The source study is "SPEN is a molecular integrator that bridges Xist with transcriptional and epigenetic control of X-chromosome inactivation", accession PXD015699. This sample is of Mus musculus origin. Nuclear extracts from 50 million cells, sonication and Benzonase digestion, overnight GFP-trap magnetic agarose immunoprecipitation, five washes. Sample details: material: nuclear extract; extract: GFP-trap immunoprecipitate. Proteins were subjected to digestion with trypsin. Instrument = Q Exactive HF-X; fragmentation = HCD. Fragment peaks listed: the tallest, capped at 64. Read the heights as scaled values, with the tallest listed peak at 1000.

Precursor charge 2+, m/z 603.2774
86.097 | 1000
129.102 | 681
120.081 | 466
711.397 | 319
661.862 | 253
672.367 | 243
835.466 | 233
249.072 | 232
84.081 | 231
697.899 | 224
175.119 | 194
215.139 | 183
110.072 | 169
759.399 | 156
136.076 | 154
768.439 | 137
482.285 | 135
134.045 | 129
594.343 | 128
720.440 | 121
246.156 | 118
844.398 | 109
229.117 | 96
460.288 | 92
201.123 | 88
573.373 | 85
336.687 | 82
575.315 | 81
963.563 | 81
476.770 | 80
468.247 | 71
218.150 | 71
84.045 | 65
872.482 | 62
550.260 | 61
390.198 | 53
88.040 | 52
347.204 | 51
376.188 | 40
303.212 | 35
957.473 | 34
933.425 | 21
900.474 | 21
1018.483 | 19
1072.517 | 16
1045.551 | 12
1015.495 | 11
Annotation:
134.045 → y1 +D
249.072 → y2 +D
550.260 → b5
844.398 → b7 +FF
957.473 → b8 +L
1072.517 → b9 +D
376.188 → internal-FLD
84.081 → imm. K-NH3
86.097 → imm. L/I
88.040 → imm. D
120.081 → imm. F
136.076 → imm. Y
Matches:
* KSGNYFFLDD | good, 90%
PTMs: none | Precursor error: +0.2 ppm | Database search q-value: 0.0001 | Protein: ATP-binding cassette sub-family E member 1 (Abce1, P61222) | Residues: 590-599 | Taxon: Mus musculus | Precursor neutral mass: 1204.540 Da | Order not fixed by the main ion series: K1-Y5